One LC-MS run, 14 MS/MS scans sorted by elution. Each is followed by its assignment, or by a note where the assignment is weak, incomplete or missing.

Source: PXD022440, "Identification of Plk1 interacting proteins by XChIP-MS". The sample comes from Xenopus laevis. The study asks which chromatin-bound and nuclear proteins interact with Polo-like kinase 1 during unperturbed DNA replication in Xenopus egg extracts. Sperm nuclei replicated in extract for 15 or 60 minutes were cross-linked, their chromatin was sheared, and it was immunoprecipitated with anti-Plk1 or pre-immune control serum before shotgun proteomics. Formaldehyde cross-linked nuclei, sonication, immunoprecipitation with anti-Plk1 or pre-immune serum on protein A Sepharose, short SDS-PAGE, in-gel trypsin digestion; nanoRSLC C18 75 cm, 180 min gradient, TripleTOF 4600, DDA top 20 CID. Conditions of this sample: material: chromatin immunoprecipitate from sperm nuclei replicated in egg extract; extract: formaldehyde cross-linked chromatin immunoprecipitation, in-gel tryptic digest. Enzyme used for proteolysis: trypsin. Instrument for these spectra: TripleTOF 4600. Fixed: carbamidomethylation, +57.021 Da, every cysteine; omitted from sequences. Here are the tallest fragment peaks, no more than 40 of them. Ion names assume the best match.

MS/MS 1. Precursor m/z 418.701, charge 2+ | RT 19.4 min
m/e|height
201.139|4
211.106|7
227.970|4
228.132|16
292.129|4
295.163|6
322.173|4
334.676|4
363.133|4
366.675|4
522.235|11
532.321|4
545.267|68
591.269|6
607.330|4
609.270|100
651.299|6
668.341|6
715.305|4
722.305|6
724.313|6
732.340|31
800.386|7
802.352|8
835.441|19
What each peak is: nothing assigned
Peptide matches: unassigned

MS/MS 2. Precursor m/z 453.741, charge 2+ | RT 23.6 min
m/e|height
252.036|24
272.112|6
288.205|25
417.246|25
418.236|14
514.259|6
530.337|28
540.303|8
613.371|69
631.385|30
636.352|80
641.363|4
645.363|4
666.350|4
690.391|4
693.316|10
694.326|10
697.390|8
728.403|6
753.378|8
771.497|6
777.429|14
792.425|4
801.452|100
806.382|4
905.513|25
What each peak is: 288.21 is y2 | 530.34 is y4 | 645.36 is y5 | 792.43 is y6
Peptide matches: {"NFDEILR": "80%"}

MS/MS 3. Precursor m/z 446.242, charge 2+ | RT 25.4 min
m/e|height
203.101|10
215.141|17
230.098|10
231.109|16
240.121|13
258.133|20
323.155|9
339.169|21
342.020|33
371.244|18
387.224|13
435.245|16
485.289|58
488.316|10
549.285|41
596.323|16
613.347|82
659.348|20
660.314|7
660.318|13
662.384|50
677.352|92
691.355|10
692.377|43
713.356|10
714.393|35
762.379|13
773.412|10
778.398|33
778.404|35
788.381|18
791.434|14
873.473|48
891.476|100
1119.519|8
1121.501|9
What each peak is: 435.25 is y3 | 549.29 is y4 | 677.35 is y5 | 339.17 is y5++ | 778.40 is y6 | 215.14 is b2 | 371.24 is y3-CH4SO | 485.29 is y4-CH4SO | 613.35 is y5-CH4SO | 660.31 is y5-NH3 | 714.39 is y6-CH4SO | 891.48 is prec
Peptide matches: {"LTQNIM[+15.9949]R": "80%"}

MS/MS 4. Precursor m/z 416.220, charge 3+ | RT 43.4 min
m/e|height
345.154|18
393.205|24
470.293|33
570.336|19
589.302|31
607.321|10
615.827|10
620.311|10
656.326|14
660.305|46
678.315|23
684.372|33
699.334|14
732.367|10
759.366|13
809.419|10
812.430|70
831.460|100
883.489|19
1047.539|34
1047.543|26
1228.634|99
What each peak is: 684.37 is y6 | 393.21 is y7++ | 1047.54 is y9 | 678.32 is b6 | 345.15 is b3-H2O | 660.31 is b6-H2O | 759.37 is b7-H2O
Peptide matches: {"QAYVTDVVSHK": "80%"}

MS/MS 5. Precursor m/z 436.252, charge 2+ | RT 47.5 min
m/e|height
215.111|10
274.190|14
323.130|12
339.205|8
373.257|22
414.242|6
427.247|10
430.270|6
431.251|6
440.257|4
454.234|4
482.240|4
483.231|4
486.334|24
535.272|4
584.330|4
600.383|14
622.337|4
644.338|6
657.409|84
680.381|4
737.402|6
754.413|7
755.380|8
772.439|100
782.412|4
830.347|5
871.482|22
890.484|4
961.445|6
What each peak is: 274.19 is y2 | 373.26 is y3 | 486.33 is y4 | 600.38 is y5 | 657.41 is y6 | 772.44 is y7 | 754.41 is y7-H2O | 427.25 is prec-H2O++
Peptide matches: {"VDGNLVVR": "90%"}

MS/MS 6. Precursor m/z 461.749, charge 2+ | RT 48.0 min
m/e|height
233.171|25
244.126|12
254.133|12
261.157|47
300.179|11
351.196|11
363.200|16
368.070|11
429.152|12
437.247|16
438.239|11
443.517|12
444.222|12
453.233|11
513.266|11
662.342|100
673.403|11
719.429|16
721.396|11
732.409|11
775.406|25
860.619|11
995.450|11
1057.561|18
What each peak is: nothing assigned
Peptide matches: none found

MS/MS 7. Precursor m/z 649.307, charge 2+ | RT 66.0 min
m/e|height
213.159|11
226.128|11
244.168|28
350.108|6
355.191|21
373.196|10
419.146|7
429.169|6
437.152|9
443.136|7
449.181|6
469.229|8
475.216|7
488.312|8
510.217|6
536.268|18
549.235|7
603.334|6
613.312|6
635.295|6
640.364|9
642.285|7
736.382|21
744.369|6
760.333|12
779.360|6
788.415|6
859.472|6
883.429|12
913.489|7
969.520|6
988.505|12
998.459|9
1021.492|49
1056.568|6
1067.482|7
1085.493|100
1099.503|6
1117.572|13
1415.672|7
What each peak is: nothing assigned
Peptide matches: no peptide assigned

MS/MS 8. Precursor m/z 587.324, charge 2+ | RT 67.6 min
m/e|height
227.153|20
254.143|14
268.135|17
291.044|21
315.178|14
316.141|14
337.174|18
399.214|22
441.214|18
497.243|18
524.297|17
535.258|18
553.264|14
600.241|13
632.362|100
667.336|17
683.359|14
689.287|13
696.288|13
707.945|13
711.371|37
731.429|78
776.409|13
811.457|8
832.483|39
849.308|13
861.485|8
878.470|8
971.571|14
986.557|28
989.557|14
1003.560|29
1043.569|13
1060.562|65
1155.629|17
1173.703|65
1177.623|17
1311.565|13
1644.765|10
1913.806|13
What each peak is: 632.36 is y6 | 731.43 is y7 | 832.48 is y8 | 1060.56 is y11 | 711.37 is b8-NH3
Peptide matches: {"LGGNTVVSLEGK": "90%"}

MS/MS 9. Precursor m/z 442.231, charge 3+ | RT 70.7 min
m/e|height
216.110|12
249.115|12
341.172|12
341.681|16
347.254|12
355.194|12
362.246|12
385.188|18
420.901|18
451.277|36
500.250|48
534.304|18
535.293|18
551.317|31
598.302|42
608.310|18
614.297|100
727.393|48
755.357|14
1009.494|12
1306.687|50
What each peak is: 598.30 is y4 | 500.25 is b4 | 614.30 is b5 | 534.30 is y4-CH4SO
Peptide matches: {"RLDDNLM[+15.9949]YLR": "75%"}

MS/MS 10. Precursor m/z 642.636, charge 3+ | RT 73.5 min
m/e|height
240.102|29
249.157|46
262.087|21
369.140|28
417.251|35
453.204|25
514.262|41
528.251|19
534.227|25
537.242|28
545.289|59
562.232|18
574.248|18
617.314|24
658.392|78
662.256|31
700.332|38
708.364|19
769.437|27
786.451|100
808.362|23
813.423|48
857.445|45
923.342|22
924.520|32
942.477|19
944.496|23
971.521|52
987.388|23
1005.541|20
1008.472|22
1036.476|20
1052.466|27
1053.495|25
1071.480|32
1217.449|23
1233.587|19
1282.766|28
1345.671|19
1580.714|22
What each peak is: 417.25 is y3 | 658.39 is y5 | 786.45 is y6 | 971.52 is y8 | 240.10 is b2-NH3 | 369.14 is b3-NH3 | 662.26 is b5-H2O
Peptide matches: {"QQEFM[+15.9949]QM[+15.9949]NAQLQLER": "85%"}
Protein: plasminogen receptor (KT) (plgrkt.L, A0A1L8HY57)

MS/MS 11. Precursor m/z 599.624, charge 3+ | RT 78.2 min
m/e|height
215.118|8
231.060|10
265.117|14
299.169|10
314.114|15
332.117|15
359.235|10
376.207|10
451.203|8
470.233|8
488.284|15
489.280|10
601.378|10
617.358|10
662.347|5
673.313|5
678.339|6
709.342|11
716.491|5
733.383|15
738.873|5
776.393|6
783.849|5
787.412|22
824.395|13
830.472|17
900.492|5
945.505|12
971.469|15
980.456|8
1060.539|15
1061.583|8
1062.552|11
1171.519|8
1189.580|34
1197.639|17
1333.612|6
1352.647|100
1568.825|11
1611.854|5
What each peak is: nothing assigned
Peptide matches: unknown

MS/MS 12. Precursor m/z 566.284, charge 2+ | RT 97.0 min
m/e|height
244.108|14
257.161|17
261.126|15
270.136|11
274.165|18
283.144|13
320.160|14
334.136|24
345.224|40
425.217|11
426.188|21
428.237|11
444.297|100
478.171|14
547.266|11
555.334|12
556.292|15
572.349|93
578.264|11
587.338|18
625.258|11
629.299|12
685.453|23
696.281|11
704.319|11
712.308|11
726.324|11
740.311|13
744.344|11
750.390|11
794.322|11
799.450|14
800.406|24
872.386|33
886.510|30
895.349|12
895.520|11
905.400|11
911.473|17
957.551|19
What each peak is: nothing assigned
Peptide matches: unidentified

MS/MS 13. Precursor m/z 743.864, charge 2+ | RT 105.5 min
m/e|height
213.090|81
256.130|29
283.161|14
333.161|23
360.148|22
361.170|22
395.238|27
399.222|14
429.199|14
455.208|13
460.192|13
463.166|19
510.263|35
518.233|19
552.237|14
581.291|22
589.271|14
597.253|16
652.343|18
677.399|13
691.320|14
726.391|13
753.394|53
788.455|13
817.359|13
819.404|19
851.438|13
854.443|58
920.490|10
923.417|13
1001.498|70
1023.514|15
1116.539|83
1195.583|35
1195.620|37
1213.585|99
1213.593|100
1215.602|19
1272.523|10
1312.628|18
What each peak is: 395.24 is y3 | 510.26 is y4 | 581.29 is y5 | 652.34 is y6 | 753.39 is y7 | 854.44 is y8 | 1001.50 is y9 | 1116.54 is y10 | 1213.59 is y11 | 1312.63 is y12 | 1195.58 is y11-H2O | 256.13 is b3-H2O | 817.36 is b8-H2O | 213.09 is internal PD
Peptide matches: {"SSVPDFTTAADTFK": "99%"}

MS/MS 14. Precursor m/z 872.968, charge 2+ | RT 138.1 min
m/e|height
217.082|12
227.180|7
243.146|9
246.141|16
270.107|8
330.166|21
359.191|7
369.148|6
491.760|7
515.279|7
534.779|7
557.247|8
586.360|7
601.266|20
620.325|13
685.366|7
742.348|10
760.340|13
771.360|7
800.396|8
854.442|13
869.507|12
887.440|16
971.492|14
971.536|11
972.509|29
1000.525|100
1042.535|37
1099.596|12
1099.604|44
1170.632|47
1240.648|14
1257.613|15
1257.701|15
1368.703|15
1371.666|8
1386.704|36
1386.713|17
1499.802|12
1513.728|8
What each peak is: nothing assigned
Peptide matches: no peptide assigned